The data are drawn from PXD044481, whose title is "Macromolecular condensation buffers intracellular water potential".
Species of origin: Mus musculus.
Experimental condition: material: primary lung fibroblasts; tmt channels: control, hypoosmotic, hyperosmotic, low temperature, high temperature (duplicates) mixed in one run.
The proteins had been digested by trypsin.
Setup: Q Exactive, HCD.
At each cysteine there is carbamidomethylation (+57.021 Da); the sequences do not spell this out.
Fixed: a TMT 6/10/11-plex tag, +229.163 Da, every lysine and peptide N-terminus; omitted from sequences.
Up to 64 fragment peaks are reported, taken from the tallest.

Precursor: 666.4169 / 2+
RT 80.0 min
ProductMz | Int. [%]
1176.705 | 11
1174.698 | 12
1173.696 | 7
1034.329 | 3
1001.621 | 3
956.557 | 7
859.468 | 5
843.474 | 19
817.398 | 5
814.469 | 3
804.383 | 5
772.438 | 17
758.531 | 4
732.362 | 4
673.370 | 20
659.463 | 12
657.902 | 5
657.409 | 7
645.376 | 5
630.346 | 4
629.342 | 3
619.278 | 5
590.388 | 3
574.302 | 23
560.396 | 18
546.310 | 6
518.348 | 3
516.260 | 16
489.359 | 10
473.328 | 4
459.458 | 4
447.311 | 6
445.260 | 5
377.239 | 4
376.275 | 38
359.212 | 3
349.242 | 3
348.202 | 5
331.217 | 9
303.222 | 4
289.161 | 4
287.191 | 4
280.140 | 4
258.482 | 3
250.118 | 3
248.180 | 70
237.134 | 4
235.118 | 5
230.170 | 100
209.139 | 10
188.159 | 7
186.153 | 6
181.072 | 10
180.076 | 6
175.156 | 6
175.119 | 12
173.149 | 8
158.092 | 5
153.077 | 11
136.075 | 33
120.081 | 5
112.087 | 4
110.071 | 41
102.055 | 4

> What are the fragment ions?
102.055 (immonium E), 230.170 (cleaved tag), 303.222 (a1), 331.217 (b1), 376.275 (y1), 445.260 (b2), 489.359 (y2), 546.310 (a3), 560.396 (y3), 574.302 (b3), 645.376 (a4), 657.409 (p-H2O(2+)), 657.902 (p-NH3(2+)), 659.463 (y4), 673.370 (b4), 758.531 (y5), 772.438 (b5), 843.474 (b6), 956.557 (b7), 1001.621 (y7)

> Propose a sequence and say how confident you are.
TNEVVAIK (almost certain, 99%)

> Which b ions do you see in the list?
b1, b2, b3, b4, b5, b6 and b7.